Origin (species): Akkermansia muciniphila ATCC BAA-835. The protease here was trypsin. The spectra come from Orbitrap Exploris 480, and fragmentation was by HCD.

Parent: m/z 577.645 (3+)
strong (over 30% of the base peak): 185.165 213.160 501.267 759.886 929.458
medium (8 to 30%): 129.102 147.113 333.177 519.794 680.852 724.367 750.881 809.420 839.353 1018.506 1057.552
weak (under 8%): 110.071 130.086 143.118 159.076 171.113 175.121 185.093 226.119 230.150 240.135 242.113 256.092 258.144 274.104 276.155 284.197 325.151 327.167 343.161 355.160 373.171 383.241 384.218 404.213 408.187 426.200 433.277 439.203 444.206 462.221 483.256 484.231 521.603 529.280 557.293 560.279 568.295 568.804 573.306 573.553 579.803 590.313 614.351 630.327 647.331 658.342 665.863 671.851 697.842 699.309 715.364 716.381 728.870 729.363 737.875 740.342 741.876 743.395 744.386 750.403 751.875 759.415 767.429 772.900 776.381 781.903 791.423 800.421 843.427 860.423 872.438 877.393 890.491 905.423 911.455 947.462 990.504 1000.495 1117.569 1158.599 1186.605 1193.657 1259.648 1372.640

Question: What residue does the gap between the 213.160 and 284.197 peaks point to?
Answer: The peaks are 71.037 apart, matching alanine (A) with residue mass 71.037.

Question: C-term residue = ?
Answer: Lysine [K].

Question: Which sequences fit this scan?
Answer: {"IVASTTTKGEEIPAGEK": "99%"}

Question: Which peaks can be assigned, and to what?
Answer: 129.10: y1-H2O, 130.09: y1-NH3, 147.11: y1, 159.08: internal-AS, 185.17: a2, 213.16: b2, 226.12: internal-PAG, 230.15: internal-TK, 258.14: y2-H2O, 276.16: y2, 284.20: b3, 333.18: y3, 355.16: internal-PAGE, 404.21: y4, 444.21: internal-KGEE, 483.26: y5-H2O, 501.27: y5, 529.28: y10++, 579.80: y11++, 614.35: y6, 630.33: y12++, 671.85: y13-H2O++, 680.85: y13++, 715.36: y14-H2O++, 724.37: y14++, 743.40: y7, 750.88: y15-H2O++, 759.89: y15++, 800.42: y16-H2O++, 809.42: y16++, 872.44: y8, 911.46: y9-H2O, 929.46: y9, 1057.55: y10, 1117.57: b11, 1158.60: y11, 1259.65: y12
Likely also present: AVMTHGFVVDKDTGKK (3+, m/z 578.31): 171.11: b2, 433.28: y4, 791.42: y7, 890.49: y8, 1193.66: y11